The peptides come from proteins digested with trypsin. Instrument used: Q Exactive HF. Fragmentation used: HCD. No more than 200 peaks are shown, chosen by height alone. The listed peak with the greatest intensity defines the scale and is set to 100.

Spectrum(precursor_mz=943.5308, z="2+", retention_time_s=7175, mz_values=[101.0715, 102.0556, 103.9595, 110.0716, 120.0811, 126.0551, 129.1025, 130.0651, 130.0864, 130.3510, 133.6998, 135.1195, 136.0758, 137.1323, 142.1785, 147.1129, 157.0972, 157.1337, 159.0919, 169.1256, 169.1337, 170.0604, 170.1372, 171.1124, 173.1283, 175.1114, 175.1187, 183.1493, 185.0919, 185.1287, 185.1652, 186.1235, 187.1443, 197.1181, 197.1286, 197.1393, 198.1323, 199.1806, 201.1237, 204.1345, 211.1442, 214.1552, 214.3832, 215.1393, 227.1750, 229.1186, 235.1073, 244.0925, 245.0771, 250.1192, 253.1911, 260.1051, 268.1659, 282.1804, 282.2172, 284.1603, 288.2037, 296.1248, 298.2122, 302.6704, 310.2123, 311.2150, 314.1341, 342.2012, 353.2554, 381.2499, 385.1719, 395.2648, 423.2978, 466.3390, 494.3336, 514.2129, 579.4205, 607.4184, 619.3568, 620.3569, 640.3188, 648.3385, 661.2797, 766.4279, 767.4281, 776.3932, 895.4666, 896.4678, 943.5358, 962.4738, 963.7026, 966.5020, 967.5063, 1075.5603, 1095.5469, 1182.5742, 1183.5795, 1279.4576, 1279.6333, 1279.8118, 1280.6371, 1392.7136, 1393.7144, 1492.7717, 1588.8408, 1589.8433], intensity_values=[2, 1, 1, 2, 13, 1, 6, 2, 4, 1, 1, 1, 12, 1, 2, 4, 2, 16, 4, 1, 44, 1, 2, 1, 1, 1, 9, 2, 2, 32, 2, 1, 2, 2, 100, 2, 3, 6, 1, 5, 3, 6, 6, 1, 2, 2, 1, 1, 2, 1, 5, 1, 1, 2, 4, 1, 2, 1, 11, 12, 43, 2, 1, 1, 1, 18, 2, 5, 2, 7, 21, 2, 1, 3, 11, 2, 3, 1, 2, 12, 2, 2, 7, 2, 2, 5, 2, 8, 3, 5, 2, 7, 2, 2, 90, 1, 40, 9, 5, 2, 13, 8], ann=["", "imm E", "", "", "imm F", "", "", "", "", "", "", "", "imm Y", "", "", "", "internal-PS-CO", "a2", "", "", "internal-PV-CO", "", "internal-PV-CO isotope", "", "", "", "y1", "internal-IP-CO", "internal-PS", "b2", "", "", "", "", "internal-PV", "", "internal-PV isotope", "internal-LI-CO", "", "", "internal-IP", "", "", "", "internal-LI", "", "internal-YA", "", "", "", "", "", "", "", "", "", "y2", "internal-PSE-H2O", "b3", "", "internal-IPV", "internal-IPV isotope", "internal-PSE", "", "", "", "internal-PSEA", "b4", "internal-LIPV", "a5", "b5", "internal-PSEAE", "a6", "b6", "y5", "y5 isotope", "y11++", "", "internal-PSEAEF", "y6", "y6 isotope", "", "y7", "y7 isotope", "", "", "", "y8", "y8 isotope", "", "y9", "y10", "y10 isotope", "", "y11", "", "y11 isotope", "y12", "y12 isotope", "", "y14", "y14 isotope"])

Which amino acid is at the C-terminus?
Arginine (R)

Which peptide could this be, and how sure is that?
ALIPVLPSEAEFPYAIR
Conf.: 99%

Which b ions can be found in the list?
b2, b3, b4, b5 and b6.

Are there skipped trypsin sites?
No missed sites.

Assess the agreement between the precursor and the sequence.
Against the calculated m/z of 943.5247, the error is +6.4 ppm.